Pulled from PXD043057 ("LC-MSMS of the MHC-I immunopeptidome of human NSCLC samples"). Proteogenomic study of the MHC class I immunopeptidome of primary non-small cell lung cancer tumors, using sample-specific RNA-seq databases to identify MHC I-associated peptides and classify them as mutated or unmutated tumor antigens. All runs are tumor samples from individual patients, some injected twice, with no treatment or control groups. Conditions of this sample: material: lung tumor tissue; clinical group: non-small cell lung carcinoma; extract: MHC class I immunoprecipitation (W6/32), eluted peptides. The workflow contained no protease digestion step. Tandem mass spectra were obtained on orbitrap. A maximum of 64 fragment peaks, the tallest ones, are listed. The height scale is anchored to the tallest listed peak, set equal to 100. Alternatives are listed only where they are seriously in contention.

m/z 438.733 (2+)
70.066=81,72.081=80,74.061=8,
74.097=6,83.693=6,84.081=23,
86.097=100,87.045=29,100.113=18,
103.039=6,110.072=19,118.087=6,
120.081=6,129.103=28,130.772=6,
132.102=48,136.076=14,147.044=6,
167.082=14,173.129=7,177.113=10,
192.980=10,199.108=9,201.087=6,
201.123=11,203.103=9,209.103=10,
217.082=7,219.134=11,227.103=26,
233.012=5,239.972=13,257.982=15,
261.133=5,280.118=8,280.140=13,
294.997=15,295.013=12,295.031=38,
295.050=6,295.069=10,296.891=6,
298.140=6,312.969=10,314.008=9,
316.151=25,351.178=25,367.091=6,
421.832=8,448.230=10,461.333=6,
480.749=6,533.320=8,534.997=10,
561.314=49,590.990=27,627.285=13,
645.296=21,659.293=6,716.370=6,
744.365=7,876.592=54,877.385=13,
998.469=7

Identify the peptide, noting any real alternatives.
AHAAPLPEA
Match confidence: confident

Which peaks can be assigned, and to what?
y3 +PEA = 316.151, b2 +AH = 209.103, b3 +A = 280.140, b4 +A = 351.178, b5 +P = 448.230, b6 +L = 561.314, y2-H2O = 201.087, y3-H2O = 298.140, a6 = 533.320, Imm-P = 70.066, Imm-L/I = 86.097, Imm-H = 110.072

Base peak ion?
The signal at m/z 86.097 is annotated Imm-L/I: the immonium ion of leucine or isoleucine.

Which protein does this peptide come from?
Kinase suppressor of Ras 1 (KSR1, Q8IVT5), residues 531 to 539.